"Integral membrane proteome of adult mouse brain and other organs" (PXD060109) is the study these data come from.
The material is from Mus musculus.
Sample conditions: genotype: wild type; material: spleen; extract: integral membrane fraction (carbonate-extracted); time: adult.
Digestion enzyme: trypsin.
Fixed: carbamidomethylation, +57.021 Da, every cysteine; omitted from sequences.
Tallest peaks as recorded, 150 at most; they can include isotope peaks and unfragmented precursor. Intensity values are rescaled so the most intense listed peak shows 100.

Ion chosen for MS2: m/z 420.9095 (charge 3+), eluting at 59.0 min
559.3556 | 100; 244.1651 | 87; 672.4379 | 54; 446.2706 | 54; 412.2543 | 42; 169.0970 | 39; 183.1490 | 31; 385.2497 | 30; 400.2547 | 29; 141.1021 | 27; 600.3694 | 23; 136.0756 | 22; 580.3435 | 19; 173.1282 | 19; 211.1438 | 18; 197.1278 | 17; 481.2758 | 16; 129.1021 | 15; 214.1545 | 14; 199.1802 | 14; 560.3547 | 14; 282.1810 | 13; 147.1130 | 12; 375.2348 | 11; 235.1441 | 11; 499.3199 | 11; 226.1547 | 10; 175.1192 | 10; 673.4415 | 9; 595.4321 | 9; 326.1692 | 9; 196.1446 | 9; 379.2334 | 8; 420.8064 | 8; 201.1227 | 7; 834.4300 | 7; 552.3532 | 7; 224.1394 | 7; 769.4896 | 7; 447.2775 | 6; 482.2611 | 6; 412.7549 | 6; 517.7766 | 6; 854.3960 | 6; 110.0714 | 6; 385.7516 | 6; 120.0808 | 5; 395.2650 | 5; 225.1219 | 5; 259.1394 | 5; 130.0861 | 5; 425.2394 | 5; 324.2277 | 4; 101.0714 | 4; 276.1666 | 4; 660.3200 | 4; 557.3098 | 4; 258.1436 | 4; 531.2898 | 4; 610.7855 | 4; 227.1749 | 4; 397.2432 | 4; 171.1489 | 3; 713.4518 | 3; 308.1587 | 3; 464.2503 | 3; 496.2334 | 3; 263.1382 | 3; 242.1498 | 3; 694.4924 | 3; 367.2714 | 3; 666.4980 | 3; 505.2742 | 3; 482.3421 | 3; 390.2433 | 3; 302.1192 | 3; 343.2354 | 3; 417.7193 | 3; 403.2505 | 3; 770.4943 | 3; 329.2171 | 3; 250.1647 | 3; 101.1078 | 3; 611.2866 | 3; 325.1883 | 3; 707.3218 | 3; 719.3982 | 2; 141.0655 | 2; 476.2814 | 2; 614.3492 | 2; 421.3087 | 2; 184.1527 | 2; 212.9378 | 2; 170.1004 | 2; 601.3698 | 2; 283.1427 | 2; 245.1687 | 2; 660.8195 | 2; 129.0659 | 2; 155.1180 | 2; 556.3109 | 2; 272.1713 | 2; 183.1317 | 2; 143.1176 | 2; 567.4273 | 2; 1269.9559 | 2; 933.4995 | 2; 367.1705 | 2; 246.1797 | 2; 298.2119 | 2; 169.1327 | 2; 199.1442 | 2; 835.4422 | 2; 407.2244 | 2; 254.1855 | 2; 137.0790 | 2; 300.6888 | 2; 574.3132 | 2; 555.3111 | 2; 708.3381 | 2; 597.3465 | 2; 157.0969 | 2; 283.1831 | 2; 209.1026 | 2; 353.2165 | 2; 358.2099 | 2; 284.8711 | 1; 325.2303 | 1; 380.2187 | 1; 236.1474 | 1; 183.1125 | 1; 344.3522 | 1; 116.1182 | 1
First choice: IITVDDKTSLR
Confidence in the match: 90%
PTMs: none; Error: -1.5 ppm; Matched intensity: 6%; Backbone bonds with an ion: 8 of 10; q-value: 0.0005; Protein: Tyrosine-protein kinase JAK1 (Jak1, P52332); Protein's organism: Mus musculus; Observed mass: 1259.707 Da; Order not shown by the fragments: D6-K7, S9-L10
Annotated peaks:
a2 199.18
y3 375.23
y1 175.12
y7 834.43
y9++ 517.78
b2 227.17
y7++ 417.72
K immonium 101.11
y6 719.40
y4 476.28
y8 933.50
y10++ 574.31
y3-NH3 358.21
Likely co-fragmented peptide: APIIAVTR/2 at m/z 420.77, with b2 169.10, y2 276.17, b3 282.18, b4 395.27, y4 446.27, y5 559.36, y6 672.44, y7 769.49